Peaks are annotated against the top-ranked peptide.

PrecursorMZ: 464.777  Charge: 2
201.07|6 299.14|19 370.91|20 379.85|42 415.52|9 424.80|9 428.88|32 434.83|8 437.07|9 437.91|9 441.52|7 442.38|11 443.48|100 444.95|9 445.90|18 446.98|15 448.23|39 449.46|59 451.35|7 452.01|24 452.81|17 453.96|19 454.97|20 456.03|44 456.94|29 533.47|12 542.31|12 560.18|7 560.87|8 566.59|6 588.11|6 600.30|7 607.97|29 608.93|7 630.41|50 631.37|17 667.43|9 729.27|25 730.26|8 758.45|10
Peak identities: 533.47 y5, 630.41 y6, 758.45 y7, 379.85 y7++, 415.52 y8++, 299.14 b3, 456.03 parent-H2O++, 631.37 y6 isotope
Best match: VAQPSVVTK
P(correct): 0.99
Mods: none
Elemental formula: C41H73N11O13
Share of listed intensity explained: 26%
Backbone bonds with an ion: 4 of 8
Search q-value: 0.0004
Neutral mass: 927.539 Da
Stretches of unproven order: S5-K9

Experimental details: The study covers Streptococcus agalactiae FSL S3-026 and Streptococcus dysgalactiae subsp. equisimilis SK1249. Protein digestion was performed with trypsin. Low-resolution MS/MS; allow 0.5 m/z on fragment masses.